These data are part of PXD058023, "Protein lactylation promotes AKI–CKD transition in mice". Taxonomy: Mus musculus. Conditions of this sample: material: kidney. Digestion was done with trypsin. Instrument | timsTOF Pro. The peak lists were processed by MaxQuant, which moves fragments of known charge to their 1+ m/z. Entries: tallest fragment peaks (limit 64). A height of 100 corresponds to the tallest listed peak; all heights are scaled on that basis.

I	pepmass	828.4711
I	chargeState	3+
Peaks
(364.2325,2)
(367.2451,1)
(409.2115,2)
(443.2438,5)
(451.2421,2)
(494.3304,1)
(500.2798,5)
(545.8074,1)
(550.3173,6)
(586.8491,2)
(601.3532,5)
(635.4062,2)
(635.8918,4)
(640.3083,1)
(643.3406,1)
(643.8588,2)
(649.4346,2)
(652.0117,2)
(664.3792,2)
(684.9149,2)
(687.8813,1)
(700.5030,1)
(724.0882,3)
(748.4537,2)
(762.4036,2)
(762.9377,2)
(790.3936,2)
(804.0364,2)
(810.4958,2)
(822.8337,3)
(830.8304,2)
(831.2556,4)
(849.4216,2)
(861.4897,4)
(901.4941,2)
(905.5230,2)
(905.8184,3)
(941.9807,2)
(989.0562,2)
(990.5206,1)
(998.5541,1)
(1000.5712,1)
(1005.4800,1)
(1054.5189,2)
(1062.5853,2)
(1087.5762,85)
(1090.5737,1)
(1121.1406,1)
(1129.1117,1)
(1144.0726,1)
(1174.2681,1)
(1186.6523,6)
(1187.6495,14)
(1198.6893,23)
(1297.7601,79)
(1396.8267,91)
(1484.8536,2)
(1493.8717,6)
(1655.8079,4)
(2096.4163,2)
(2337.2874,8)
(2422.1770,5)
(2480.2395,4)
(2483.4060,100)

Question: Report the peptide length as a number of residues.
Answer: 21 residues.

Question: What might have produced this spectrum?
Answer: LLHK(+86.04)GHEVVVVVPEVSWQLTK
Assignment confidence: high, 90%

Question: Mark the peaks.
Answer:
- 2483.4060: precursor
- 1396.8267: b(12)
- 1087.5762: y(9)
- 1297.7601: b(11)
- 1198.6893: b(10)
- 2337.2874: b(20)
- 1186.6523: y(10)
- 550.3173: b(9)²⁺
- 1493.8717: b(13)
- 861.4897: y(7)
- 762.4036: y(6)
- 989.0562: b(17)-H2O²⁺
- 901.4941: b(7)
- 451.2421: b(7)²⁺
- 364.2325: b(3)
- 1129.1117: y(19)²⁺
- 990.5206: y(8)
- 1000.5712: b(8)